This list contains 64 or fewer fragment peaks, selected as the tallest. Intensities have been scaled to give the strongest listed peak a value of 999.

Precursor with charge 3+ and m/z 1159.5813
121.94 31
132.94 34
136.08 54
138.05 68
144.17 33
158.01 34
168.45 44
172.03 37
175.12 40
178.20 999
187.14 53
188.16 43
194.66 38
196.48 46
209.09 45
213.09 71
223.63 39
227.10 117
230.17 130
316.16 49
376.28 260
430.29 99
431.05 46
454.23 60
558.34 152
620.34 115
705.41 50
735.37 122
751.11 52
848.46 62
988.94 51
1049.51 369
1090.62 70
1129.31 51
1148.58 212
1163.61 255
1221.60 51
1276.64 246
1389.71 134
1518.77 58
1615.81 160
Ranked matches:
1) [+229.1629]-TVQFNDDVQIETIEPEPEPAFIDEDK[+229.1629] (very high)
Elemental formula: C149[13C]8H240N32[15N]2O54
Theoretical neutral mass: 3475.7288 Da
Bonds covered: 13 of 25
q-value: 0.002
Source protein: Signal transducing adapter molecule 1 (Stam, P70297)
Protein positions: 281-306
Protein's organism: Mus musculus
Measured neutral mass: 3475.722 Da
Stretches of unproven order: T1-V2, N5-D7, I10-E11, T12-E14, P15-E18, P19-F21, E24-D25
Assignments:
209.09: internal-EP-H2O
227.10: internal-EP
230.17: whole tag
316.16: internal-PAF
376.28: y1+
430.29: b2+
558.34: b3+
620.34: y3+
705.41: b4+
735.37: y4+
848.46: y5+
1049.51: b7+
1148.58: b8+
1163.61: y8+
1276.64: b9+
1518.77: b11+
1615.81: y12+

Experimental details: The origin of the sample is Mus musculus. Sample conditions: run type: fraction series; material: liver; genotype: Hlcs floxed; time: 24 h fasted; tmt mix: eGFP-injected control and iCre-injected Hlcs liver knockout; fraction: 22. Protein cleavage by trypsin. Setup: Orbitrap Fusion Lumos, HCD.